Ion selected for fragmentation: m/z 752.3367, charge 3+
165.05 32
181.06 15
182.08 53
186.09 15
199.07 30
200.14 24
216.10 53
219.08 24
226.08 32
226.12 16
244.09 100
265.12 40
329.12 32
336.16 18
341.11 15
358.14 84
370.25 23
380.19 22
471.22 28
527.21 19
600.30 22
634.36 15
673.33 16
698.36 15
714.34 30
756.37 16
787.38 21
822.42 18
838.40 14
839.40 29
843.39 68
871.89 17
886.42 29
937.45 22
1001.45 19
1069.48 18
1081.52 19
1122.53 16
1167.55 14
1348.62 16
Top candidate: NENIKDEPEGQDGMKGIAM[Oxidation]Y
Posterior probability: 99%
Chemical formula: C93H147N25O36S2
Mass error: +0.0 ppm
Cleavages seen: 12 of 19
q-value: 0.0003
From protein: WD_REPEATS_REGION domain-containing protein (pwp-1, Q9NAQ2)
Location: 88-107
Precursor neutral mass: 2253.988 Da
Fragment matches: 182.08 y1, 329.12 y2, 698.36 y6, 886.42 y8, 1001.45 y9, 244.09 b2, 358.14 b3, 471.22 b4, 714.34 b6, 843.39 b7, 1069.48 b9, 871.89 b16++, 265.12 y2-CH4SO, 336.16 y3-CH4SO, 634.36 y6-CH4SO, 822.42 y8-CH4SO, 937.45 y9-CH4SO, 1122.53 y11-CH4SO, 1348.62 y13-CH4SO, 226.08 b2-H2O, 341.11 b3-NH3, 216.10 a2, 186.09 int GQ, 219.08 int AM[Oxidation], 370.25 int KGIA, 527.21 int PEGQD

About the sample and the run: The biological source of the sample is Caenorhabditis elegans. The sample: strain: syp-4::ha(ie29); gfp::cosa-1(meIs8); genotype: HA-tagged SYP-4, GFP-tagged COSA-1; material: meiotic nuclei from germline; time: young adult (48 hours after L1); medium: peptone-enriched nematode growth medium with E. coli OP50; treatment: bait: anti-HA antibody (SYP-4::HA); extract: anti-HA immunoprecipitation, in-gel digestion. Enzymatic digestion was performed using chymotrypsin.